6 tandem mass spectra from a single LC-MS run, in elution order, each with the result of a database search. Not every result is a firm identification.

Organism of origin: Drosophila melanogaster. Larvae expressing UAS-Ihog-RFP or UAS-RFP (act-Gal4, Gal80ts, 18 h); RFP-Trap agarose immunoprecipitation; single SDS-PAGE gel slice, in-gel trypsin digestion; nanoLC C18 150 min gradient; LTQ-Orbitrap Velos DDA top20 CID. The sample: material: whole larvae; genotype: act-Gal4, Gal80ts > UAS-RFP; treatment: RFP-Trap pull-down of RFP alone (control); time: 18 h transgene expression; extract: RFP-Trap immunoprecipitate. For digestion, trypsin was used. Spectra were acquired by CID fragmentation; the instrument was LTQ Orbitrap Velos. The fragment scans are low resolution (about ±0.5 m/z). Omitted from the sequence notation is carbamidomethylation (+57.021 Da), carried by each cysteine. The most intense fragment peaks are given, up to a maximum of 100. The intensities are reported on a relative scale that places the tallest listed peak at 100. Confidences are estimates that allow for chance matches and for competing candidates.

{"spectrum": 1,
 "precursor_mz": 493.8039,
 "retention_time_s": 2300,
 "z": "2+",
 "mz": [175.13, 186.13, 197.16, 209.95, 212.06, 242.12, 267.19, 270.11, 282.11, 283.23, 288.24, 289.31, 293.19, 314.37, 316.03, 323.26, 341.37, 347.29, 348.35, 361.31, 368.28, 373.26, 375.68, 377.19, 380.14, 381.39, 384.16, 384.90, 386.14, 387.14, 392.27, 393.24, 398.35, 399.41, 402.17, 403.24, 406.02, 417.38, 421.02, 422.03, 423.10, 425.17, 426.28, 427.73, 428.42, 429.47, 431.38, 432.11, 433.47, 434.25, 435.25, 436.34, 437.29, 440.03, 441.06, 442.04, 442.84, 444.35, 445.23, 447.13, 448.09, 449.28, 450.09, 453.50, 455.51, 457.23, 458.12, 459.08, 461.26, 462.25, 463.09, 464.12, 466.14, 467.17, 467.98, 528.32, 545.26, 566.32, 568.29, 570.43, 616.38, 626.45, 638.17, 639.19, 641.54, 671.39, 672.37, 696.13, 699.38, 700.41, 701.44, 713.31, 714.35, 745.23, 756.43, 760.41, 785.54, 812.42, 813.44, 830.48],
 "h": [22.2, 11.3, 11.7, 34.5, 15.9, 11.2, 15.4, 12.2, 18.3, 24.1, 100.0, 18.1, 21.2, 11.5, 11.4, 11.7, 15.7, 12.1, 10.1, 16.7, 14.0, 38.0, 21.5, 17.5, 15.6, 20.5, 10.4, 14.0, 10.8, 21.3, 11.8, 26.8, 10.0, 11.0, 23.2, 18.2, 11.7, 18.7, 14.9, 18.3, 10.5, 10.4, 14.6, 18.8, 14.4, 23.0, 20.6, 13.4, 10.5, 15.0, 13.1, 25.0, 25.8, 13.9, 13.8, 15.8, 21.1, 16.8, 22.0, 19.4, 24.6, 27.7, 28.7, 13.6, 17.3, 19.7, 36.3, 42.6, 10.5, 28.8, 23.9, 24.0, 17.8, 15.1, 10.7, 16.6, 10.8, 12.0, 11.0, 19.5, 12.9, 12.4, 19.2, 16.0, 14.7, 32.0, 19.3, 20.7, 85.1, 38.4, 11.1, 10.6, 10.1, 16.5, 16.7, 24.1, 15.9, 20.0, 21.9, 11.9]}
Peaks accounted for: 175.13: y1 | 288.24: y2 | 545.26: y4 | 373.26: y6^2 | 242.12: b2 | 341.37: b3 | 699.38: b6 | 812.42: b7 | 323.26: b3-18 | 700.41: b6 13C
Suggested sequence: IQVTEKLR
ID confidence: toss-up

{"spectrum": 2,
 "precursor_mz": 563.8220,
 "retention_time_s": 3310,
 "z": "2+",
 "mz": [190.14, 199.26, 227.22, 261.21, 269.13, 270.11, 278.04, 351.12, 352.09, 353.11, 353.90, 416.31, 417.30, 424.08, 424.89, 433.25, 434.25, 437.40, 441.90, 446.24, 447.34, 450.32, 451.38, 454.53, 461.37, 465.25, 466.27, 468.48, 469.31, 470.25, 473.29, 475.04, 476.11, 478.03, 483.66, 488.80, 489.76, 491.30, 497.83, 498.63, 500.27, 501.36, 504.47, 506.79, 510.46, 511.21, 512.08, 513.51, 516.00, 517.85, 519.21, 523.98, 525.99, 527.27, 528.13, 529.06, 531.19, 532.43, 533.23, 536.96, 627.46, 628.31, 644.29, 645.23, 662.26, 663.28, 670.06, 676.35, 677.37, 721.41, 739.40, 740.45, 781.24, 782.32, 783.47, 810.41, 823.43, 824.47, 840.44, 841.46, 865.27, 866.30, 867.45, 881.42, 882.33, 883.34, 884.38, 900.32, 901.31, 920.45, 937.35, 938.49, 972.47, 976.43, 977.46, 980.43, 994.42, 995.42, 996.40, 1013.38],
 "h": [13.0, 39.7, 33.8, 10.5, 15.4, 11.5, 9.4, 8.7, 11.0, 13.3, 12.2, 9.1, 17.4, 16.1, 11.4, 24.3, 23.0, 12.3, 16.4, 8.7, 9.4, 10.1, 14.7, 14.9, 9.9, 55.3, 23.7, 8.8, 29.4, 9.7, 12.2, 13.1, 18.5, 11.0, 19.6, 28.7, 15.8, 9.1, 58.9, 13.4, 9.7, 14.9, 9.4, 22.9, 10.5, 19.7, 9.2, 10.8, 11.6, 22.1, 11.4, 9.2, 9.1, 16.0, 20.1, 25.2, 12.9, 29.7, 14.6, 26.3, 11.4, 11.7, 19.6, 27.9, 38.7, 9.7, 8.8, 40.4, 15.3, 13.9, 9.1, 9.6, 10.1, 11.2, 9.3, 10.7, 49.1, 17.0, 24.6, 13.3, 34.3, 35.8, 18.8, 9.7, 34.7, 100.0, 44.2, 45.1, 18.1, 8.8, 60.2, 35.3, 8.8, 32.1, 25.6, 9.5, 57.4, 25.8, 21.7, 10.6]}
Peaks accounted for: nothing assigned
Suggested sequence: unidentified

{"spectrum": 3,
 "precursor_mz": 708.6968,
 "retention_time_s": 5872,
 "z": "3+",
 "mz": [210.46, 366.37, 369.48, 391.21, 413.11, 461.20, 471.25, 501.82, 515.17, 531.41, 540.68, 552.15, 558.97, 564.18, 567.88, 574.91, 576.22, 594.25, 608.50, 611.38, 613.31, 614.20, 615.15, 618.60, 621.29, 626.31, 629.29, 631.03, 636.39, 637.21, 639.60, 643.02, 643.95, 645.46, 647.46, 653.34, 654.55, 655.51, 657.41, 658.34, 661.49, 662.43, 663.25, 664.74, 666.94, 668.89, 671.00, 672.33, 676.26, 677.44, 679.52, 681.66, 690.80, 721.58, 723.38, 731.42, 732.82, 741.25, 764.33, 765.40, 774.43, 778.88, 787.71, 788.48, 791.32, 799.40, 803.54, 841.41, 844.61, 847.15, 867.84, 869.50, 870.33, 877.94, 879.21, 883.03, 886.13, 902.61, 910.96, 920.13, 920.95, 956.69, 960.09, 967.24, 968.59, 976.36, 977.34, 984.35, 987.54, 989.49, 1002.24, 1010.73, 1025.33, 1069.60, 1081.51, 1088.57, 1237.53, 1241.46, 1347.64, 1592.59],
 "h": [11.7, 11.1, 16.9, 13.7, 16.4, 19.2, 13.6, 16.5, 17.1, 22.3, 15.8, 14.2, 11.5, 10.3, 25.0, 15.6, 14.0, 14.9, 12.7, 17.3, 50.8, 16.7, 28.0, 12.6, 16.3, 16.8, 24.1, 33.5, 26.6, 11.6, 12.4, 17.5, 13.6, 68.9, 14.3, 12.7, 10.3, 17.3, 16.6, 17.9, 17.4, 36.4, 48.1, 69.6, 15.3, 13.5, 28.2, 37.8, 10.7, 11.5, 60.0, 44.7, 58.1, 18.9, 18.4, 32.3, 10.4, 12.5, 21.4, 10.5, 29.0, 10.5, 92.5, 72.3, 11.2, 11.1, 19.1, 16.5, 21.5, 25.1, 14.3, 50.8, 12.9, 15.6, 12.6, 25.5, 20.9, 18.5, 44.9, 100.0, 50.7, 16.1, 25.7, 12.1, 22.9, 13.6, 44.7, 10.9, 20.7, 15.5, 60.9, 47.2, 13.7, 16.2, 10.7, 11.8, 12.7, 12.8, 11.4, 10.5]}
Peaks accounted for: nothing assigned
Suggested sequence: unassigned

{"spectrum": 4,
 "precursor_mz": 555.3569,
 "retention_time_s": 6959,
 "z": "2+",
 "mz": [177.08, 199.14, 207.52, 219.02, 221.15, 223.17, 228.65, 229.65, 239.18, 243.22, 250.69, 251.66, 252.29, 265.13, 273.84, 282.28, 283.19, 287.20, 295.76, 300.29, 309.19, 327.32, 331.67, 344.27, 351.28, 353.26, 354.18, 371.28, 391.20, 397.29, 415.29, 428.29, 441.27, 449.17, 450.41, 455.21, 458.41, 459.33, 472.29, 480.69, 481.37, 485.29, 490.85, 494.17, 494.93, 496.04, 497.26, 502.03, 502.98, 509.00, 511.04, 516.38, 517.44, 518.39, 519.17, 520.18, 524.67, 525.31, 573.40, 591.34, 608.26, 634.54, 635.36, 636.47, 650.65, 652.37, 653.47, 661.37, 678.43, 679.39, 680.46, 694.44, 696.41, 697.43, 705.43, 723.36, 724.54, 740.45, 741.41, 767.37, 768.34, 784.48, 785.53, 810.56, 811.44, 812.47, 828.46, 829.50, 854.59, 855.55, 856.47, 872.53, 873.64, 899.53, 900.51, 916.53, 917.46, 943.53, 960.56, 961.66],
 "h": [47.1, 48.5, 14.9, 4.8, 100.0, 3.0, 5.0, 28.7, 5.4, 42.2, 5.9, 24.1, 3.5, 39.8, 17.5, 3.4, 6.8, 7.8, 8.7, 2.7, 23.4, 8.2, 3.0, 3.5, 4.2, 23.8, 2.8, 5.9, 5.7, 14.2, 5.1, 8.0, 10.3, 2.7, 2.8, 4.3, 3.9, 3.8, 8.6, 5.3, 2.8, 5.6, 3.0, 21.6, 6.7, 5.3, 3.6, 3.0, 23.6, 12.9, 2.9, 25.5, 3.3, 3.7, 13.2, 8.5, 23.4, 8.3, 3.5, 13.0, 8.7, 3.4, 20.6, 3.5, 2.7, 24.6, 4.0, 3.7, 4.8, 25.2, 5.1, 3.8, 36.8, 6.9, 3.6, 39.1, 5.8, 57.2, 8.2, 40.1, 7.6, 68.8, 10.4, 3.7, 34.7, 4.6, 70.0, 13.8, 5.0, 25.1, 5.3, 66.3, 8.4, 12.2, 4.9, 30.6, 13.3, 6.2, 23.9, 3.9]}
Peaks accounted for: nothing assigned
Suggested sequence: no reliable match

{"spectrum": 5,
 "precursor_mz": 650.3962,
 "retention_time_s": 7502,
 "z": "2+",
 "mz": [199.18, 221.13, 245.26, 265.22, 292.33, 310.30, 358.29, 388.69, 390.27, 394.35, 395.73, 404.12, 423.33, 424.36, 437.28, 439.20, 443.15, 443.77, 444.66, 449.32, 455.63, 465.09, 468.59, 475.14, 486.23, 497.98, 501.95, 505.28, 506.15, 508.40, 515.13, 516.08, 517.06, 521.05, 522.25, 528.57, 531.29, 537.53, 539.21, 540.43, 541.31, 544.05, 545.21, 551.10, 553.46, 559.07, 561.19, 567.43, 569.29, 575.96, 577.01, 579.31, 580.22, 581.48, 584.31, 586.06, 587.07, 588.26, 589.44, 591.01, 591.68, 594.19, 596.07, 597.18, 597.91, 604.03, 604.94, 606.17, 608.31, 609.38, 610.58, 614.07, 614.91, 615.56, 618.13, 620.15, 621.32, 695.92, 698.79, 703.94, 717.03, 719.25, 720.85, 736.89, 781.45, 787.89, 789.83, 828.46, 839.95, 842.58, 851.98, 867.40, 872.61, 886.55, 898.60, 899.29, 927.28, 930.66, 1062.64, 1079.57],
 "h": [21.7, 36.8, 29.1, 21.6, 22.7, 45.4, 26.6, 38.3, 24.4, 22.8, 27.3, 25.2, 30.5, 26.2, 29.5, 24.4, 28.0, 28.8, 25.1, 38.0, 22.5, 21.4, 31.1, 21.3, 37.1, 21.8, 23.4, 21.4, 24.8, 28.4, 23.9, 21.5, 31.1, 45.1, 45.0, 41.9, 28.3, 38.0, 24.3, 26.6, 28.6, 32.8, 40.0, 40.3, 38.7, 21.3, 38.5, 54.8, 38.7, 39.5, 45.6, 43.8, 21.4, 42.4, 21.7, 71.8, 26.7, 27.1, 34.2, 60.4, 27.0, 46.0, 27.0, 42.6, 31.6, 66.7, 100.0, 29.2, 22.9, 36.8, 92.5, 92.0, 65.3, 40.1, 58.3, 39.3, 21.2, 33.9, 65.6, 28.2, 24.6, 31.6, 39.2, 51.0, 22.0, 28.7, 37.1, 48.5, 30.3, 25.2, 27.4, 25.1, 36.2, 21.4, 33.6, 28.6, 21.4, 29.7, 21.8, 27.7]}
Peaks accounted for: nothing assigned
Suggested sequence: unidentified

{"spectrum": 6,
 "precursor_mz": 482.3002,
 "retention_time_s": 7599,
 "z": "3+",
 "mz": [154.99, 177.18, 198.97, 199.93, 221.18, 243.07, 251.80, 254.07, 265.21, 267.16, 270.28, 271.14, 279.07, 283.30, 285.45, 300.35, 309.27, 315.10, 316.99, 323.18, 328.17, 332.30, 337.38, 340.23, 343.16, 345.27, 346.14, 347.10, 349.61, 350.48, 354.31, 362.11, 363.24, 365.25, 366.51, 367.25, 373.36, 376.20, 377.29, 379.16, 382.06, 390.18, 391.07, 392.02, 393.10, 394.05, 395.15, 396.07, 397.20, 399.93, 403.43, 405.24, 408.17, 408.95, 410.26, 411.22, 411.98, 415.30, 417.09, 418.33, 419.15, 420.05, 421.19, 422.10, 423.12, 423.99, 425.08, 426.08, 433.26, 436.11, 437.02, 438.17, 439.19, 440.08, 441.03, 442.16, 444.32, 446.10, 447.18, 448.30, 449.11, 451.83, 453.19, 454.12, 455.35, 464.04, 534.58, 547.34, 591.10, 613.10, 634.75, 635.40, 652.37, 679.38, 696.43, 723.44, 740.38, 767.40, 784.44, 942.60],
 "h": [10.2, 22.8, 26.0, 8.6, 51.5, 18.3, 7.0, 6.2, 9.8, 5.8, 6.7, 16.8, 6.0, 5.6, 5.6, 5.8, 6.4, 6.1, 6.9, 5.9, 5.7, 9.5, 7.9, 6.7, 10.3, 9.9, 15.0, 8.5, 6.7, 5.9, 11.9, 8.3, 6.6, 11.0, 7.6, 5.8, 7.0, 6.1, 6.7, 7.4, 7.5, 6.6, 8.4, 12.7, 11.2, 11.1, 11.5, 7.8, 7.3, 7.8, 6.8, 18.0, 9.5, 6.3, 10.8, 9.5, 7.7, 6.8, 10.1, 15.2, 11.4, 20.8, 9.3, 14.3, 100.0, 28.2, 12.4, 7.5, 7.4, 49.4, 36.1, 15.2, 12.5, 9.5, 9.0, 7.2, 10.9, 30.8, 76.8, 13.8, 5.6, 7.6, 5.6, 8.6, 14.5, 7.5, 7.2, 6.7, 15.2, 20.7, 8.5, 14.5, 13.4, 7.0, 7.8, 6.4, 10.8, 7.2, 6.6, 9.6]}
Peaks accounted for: nothing assigned
Suggested sequence: not identified